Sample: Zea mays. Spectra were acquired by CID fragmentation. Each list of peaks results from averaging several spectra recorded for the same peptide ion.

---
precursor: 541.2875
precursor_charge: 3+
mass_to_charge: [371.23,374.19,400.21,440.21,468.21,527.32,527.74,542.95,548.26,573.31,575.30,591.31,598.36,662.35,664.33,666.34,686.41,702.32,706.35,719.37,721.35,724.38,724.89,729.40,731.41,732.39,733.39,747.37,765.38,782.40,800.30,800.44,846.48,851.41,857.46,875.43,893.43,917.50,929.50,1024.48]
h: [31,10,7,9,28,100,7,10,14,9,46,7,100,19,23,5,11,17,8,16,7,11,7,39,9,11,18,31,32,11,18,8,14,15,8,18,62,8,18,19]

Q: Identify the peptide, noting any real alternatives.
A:
#1 SSGVHPVTQMAGVPVR - 99%

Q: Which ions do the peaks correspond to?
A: y3 (371.23), b8-H2O²⁺ (374.19), b5 (468.21), y5 (527.32), y6 (598.36), b7 (664.33), y7 (729.40), b8-H2O (747.37), b8 (765.38), y8 (857.46), b9-H2O (875.43), b9 (893.43), b10 (1024.48)

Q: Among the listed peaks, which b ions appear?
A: b5, b7, b8, b9 and b10.

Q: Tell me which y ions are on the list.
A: y3, y5, y6, y7 and y8.